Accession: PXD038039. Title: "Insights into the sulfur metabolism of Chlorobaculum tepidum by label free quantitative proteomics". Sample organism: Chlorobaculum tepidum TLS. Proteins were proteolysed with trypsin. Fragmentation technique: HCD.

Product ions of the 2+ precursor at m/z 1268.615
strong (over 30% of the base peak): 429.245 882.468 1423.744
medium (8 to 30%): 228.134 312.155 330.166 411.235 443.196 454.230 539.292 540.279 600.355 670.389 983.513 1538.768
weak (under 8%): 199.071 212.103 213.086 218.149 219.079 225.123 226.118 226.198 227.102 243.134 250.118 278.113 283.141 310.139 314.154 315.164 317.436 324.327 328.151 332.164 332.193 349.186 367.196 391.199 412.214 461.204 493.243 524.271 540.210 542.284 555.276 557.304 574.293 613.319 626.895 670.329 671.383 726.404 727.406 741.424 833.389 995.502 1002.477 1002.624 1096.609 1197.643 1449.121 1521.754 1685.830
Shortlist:
- ELSMLNYFDPETLTPDIQPNAK (confidence 99%)
PTMs: none | Chemical formula: C113H174N26O38S | Monoisotopic mass: 2535.2203 Da | From protein: Outer membrane protein assembly factor BamA (CT0266, Q8KFQ6) | Residues: 433-454
Marked peaks:
212.103 → internal-PN
213.086 → internal-DP
218.149 → y2
219.079 → internal-SM
225.123 → b2-H2O
226.118 → internal-QP
227.102 → internal-PE
228.134 → internal-LN
243.134 → b2
250.118 → internal-NY-CO
278.113 → internal-NY
283.141 → internal-PNA
310.139 → internal-PET-H2O
312.155 → b3-H2O
314.154 → internal-LSM-H2O
315.164 → y3-NH3
328.151 → internal-PET
330.166 → b3
332.164 → internal-LSM
332.193 → y3
391.199 → internal-LNY
411.235 → y4-H2O
412.214 → y4-NH3
429.245 → y4
443.196 → b4-H2O
454.230 → internal-PDIQ
461.204 → b4
540.210 → internal-NYFD
540.279 → y5-NH3
542.284 → internal-PETLT
557.304 → y5
574.293 → b5
670.329 → b6-H2O
670.389 → y6
833.389 → b7-H2O
882.468 → y8
983.513 → y9
1096.609 → y10
1197.643 → y11
1423.744 → y13
1521.754 → y14-NH3
1538.768 → y14
1685.830 → y15